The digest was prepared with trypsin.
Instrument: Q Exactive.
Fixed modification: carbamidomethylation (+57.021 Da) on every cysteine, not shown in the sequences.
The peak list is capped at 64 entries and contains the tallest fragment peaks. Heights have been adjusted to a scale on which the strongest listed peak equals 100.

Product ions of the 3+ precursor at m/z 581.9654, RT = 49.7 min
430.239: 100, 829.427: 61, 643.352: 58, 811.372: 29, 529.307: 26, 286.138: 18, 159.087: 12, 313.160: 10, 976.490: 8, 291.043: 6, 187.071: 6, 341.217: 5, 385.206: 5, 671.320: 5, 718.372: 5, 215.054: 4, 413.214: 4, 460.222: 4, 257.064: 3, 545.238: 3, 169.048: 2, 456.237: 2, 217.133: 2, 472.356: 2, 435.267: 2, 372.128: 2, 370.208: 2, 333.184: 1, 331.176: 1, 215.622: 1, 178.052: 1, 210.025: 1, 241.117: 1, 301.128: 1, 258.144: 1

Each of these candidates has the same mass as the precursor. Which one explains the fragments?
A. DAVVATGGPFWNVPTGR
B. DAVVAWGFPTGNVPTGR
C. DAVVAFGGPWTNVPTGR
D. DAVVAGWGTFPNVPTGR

DAVVATGGPFWNVPTGR, labeled A. Matched fragment ions of the b and y series: 11 for A, 9 for B, 9 for C and 9 for D.

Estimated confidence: confident
Peaks accounted for:
y3+ +TGR: 333.184
y4+ +P: 430.239
y4++: 215.622
y5+ +V: 529.307
y6+ +N: 643.352
y7+ +W: 829.427
y8+ +F: 976.490
b2+ +DA: 187.071
b3+ +V: 286.138
b4+ +V: 385.206
b5+ +A: 456.237
b8+ +TGG: 671.320
y4-NH3+: 413.214
a3+: 258.144
WN internal: 301.128
AVVA internal: 341.217